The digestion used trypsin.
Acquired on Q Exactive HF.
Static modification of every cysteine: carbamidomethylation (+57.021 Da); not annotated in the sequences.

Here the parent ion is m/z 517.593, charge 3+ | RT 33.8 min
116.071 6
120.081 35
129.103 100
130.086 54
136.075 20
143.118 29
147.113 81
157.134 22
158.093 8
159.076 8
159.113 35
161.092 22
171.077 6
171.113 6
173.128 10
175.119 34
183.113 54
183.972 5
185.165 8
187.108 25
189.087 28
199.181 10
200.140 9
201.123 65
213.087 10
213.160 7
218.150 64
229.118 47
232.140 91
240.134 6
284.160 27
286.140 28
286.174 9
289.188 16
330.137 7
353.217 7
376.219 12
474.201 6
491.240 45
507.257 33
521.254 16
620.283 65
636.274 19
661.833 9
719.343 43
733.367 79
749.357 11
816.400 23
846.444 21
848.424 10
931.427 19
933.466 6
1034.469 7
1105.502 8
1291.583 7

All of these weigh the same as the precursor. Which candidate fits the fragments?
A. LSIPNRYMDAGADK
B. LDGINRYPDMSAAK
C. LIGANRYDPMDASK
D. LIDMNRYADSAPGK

Option B, LDGINRYPDMSAAK. b and y ions that find a matching peak: 3 for A, 9 for B, 2 for C and 2 for D.

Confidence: confident
Matched peaks:
147.113 → y1
218.150 → y2
289.188 → y3
376.219 → y4
507.257 → y5
719.343 → y7
661.833 → y12²⁺
229.118 → b2
286.140 → b3
129.103 → y1-H2O
130.086 → y1-NH3
200.140 → y2-H2O
201.123 → a2
136.075 → immonium Y